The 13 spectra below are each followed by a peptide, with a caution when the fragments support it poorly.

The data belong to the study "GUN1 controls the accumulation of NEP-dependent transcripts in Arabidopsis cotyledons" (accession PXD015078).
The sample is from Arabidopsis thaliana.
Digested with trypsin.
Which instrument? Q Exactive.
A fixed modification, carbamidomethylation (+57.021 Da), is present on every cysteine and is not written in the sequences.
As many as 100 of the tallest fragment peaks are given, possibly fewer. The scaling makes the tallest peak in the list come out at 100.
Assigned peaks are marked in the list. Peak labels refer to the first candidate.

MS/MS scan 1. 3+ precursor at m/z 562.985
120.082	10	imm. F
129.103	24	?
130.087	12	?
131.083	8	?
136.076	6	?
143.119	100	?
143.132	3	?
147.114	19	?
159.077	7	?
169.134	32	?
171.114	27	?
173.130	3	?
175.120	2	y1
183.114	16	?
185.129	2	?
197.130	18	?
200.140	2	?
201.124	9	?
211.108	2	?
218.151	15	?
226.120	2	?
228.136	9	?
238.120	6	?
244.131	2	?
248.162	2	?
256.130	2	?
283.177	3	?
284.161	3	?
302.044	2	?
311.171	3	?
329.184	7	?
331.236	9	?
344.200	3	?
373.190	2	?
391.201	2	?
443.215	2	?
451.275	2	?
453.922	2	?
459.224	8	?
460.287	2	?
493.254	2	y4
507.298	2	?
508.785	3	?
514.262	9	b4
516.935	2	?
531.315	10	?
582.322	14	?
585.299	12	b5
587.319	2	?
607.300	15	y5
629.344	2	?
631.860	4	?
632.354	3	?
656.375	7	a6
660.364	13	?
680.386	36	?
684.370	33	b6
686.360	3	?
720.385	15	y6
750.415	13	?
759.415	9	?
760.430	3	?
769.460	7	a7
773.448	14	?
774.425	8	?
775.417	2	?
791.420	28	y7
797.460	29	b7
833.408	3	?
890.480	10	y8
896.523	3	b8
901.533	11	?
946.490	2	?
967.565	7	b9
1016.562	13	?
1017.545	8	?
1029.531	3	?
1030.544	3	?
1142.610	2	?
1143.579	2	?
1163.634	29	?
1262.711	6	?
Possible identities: {"RIEDAVLVALNNGFR": 0.99}

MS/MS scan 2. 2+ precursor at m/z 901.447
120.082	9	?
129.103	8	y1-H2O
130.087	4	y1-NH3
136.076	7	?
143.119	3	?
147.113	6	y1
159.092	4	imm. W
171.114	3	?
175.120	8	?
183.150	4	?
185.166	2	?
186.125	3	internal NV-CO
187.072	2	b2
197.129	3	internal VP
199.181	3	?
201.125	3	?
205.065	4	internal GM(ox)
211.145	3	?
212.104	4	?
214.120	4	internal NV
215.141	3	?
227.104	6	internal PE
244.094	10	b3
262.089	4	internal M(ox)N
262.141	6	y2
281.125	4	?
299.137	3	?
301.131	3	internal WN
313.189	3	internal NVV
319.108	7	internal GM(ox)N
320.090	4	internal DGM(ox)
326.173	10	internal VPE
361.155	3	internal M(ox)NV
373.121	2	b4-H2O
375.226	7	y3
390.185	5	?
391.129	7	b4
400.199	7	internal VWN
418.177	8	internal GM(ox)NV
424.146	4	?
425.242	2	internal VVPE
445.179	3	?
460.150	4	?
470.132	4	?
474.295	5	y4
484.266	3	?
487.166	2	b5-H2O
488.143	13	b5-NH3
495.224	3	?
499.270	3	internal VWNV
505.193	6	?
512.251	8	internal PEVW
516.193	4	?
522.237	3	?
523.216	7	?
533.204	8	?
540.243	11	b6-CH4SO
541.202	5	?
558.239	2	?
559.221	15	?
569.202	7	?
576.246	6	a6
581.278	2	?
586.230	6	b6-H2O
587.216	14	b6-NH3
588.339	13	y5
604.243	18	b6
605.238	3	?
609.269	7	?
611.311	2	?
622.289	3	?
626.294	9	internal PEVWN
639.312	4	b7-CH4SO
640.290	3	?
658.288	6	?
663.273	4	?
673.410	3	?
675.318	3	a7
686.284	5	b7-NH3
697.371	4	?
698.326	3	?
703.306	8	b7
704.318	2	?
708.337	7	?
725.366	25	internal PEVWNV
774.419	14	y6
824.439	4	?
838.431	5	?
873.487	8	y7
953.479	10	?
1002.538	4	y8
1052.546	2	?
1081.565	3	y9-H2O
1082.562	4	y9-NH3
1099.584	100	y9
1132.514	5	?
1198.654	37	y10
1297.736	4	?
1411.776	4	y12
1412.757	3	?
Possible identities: {"ADGM(ox)NVVPEVWNVLDK": 0.99}

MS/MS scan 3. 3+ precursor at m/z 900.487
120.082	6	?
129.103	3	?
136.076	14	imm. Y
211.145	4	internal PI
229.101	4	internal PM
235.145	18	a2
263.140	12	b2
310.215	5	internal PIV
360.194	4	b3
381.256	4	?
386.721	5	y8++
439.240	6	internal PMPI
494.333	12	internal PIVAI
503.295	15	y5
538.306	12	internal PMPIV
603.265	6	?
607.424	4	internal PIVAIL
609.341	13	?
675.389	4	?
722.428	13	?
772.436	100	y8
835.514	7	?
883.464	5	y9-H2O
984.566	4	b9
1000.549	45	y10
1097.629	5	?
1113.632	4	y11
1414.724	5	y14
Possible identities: {"VYPMPIVAILSTGDELVEPTAGTLGR": 0.90}

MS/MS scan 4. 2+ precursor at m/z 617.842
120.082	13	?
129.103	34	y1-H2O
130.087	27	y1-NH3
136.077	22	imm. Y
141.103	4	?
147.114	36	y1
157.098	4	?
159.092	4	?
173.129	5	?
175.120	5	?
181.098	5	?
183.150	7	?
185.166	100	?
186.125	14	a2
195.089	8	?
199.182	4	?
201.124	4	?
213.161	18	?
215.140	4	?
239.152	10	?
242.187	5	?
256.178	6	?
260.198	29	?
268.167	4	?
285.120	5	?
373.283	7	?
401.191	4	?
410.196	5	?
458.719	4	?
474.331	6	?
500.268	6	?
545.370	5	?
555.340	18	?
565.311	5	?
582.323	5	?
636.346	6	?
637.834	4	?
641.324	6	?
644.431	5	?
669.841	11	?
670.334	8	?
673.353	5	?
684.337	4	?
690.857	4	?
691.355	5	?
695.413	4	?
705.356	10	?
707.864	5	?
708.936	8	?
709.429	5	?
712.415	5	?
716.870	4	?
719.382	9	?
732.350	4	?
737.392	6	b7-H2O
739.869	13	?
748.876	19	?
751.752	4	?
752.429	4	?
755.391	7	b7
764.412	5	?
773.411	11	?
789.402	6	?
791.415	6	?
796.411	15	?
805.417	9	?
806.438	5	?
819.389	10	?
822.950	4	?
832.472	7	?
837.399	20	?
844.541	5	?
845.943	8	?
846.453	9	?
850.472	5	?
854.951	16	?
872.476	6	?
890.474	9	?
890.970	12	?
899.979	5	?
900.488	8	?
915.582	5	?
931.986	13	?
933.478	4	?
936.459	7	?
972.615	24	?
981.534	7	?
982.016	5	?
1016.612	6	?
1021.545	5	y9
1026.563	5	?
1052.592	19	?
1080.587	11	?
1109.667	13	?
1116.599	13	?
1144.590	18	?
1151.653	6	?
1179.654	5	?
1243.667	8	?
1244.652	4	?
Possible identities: {"NVDIALEYLGK": 0.55}

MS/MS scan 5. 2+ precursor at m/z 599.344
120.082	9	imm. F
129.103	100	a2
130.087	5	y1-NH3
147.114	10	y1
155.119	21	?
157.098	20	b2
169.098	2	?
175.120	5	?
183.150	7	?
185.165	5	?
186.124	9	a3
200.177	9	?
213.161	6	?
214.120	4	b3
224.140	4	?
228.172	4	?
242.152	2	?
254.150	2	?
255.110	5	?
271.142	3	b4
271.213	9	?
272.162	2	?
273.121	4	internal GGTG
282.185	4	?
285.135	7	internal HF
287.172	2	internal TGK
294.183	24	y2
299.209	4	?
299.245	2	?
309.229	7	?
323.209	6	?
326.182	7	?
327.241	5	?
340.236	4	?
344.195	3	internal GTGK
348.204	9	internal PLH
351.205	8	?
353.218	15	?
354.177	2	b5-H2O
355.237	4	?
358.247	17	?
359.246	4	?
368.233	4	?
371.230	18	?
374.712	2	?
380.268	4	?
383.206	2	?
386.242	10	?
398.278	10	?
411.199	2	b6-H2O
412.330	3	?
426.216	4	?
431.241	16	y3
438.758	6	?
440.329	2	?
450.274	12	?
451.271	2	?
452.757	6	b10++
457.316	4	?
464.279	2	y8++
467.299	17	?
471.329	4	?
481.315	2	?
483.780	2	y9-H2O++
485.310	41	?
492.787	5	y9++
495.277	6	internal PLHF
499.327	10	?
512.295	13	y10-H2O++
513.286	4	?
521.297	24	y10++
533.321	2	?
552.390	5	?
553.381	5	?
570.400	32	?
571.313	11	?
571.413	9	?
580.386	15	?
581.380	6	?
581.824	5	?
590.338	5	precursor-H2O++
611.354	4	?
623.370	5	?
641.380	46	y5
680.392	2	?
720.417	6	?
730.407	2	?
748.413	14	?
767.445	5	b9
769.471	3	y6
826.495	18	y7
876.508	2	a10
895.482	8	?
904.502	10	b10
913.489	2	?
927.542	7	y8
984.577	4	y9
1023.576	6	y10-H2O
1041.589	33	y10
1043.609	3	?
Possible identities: {"GVGGTGKPLHFK": 0.99}

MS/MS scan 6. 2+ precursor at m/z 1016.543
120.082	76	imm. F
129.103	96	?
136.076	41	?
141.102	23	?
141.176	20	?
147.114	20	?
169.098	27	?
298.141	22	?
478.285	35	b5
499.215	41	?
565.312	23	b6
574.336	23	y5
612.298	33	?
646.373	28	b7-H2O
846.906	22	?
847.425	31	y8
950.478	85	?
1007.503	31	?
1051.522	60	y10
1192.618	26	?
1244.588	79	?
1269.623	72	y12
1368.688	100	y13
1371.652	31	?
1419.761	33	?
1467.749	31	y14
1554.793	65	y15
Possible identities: {"IGAVHSVVFAGFSADSLAQR": 0.90}

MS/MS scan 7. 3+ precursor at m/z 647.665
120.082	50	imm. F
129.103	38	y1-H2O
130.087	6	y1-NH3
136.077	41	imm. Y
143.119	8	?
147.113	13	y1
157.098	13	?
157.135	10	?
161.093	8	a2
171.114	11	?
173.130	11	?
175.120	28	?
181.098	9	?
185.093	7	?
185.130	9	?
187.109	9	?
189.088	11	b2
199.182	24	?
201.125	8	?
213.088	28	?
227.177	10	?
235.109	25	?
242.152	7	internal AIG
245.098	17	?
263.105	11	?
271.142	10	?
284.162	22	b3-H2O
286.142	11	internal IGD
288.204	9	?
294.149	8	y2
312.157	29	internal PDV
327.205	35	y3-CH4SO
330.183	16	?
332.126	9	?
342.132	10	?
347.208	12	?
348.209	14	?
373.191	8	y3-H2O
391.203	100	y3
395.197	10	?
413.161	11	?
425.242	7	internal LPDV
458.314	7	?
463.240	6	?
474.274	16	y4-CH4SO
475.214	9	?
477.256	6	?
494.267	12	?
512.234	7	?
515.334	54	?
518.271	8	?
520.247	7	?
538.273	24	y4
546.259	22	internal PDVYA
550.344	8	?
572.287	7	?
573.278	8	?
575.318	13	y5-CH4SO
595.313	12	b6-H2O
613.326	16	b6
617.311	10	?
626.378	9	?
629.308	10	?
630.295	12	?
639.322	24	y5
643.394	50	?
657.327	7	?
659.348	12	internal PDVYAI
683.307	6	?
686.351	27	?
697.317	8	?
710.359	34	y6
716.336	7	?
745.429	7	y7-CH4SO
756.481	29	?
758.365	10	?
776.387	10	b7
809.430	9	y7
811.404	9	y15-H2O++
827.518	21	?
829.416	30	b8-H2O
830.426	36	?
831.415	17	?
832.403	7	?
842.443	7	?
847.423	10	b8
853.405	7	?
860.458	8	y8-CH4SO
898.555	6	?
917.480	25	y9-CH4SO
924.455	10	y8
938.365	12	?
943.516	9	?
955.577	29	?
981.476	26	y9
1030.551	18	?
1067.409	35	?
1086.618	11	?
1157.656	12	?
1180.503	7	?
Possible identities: {"TSLPDVYAIGDVATFPM(ox)K": 0.99}

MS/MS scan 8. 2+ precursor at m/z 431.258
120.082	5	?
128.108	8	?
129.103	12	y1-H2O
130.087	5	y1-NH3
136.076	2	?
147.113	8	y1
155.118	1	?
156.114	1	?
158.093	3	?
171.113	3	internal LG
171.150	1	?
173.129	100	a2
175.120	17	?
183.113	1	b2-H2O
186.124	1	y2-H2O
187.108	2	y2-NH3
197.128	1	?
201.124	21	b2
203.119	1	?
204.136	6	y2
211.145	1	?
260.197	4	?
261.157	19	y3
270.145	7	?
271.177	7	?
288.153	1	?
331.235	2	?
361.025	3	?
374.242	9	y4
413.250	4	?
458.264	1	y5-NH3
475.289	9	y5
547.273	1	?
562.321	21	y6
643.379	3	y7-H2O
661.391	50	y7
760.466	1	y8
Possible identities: {"TVVSTLGGK": 0.99}

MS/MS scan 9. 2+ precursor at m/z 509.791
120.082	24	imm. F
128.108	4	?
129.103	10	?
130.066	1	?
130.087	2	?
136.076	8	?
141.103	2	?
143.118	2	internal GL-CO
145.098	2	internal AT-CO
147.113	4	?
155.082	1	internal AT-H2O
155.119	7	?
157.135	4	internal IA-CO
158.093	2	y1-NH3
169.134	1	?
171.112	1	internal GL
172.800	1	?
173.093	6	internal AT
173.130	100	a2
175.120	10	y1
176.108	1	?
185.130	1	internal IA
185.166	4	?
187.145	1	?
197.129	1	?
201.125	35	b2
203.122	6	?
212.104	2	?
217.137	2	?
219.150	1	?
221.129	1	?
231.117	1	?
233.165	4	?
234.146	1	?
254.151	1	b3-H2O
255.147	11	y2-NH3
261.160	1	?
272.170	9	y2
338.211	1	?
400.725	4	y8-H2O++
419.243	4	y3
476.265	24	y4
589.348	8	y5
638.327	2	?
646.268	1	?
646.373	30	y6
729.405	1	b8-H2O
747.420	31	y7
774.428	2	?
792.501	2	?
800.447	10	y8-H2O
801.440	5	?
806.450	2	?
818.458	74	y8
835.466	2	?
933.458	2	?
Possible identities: {"SIATGLGFPR": 0.99}

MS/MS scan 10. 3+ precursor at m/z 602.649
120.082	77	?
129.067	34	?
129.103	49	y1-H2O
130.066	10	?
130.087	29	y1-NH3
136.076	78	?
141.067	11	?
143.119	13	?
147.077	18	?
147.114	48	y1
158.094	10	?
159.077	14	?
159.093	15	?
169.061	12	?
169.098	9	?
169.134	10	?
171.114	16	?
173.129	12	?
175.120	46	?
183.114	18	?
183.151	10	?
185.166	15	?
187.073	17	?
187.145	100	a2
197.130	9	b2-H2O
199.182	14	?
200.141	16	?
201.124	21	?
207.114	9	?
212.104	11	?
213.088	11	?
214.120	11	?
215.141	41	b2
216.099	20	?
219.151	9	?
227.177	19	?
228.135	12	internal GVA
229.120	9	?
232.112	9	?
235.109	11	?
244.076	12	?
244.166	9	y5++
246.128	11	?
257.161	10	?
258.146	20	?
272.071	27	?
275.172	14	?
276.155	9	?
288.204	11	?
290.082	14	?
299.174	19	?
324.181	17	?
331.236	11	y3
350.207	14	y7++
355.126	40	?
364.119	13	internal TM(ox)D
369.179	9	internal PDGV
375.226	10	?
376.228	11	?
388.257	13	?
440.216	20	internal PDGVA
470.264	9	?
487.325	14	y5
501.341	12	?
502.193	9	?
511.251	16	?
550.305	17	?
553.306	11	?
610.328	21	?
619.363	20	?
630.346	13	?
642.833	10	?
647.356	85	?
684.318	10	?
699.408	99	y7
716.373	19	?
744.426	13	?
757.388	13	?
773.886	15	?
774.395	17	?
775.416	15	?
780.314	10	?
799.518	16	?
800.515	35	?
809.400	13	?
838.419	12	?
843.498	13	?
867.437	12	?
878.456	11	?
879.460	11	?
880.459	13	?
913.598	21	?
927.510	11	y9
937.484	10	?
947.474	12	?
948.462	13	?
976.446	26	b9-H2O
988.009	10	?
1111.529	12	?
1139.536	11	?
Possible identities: {"TILSSETM(ox)DIPDGVAIK": 0.90}

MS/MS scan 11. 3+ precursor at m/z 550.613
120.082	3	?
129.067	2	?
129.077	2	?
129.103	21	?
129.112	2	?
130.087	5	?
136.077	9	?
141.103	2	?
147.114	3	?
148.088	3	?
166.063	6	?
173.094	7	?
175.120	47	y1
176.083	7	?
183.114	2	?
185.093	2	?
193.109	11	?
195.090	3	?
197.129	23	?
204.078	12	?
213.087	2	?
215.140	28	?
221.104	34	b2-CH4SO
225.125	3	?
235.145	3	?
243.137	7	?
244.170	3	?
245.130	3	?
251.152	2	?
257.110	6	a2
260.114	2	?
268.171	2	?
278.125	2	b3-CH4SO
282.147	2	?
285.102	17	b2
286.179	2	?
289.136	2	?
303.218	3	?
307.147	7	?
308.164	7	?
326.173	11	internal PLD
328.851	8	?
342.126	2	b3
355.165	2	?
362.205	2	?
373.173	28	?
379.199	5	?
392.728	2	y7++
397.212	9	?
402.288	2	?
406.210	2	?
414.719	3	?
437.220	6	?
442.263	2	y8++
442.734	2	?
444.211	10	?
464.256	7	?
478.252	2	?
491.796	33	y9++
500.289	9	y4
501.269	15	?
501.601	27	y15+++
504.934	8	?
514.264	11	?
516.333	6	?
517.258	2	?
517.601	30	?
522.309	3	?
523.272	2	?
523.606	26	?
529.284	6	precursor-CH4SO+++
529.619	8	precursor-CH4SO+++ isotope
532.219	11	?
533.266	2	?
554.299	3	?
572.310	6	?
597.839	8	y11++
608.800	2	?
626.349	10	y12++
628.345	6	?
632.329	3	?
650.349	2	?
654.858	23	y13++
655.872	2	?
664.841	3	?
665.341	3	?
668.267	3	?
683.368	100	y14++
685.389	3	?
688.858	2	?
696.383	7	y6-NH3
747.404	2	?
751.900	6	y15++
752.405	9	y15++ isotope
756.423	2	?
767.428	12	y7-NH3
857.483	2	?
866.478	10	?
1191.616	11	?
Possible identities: {"M(ox)HGGGPDVVAGRPLDR": 0.99}

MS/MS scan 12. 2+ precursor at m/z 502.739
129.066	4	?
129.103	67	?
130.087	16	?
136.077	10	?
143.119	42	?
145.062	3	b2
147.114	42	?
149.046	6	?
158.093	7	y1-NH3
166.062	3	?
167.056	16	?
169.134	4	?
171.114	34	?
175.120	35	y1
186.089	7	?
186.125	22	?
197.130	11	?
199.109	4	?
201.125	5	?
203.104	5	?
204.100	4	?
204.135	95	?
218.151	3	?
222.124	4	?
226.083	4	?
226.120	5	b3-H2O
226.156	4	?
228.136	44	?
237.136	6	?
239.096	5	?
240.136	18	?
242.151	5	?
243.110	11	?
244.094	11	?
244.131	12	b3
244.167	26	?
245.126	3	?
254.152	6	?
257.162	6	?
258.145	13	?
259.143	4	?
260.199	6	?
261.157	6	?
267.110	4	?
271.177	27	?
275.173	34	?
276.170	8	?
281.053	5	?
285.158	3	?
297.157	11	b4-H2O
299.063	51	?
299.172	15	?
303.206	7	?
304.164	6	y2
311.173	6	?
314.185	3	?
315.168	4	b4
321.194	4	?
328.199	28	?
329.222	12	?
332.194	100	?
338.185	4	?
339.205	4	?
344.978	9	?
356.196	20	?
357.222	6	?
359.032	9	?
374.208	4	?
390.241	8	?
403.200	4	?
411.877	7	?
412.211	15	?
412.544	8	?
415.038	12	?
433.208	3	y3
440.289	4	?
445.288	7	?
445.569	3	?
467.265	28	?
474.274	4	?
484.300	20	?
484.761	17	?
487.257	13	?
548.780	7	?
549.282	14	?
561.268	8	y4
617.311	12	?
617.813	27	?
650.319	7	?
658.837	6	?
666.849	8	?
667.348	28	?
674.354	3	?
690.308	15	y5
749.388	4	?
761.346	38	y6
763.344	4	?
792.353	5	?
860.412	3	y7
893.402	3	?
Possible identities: {"SGVAEQEER": 0.90}

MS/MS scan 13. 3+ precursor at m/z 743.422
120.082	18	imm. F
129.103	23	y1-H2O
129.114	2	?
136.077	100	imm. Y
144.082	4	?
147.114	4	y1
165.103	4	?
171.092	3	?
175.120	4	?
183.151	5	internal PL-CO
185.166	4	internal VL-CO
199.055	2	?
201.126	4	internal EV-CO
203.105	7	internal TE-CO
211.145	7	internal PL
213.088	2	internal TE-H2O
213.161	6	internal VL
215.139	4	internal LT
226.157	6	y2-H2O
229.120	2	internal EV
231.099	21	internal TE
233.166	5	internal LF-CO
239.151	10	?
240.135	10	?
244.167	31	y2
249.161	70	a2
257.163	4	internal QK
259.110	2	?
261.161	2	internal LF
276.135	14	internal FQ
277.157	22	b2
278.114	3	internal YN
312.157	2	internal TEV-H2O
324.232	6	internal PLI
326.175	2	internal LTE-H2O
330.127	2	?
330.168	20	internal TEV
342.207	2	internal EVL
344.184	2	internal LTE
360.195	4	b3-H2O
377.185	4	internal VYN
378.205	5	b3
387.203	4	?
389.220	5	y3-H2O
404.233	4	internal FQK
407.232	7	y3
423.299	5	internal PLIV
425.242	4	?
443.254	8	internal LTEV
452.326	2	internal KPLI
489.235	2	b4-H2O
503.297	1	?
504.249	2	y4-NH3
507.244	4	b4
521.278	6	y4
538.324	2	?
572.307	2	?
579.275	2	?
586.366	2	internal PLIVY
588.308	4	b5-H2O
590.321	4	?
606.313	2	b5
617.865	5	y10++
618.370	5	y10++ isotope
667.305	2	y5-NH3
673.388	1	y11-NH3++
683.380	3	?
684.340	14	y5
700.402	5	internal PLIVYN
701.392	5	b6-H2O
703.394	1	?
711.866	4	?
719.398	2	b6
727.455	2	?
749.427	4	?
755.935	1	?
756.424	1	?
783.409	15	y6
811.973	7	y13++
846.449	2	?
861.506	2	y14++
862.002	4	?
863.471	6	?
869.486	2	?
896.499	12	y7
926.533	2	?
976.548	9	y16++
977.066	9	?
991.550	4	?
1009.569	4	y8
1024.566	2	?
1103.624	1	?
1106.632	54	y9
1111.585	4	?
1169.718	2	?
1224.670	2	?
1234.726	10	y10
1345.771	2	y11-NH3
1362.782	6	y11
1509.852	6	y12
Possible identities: {"YLTEVLFQKPLIVYNYPK": 0.99}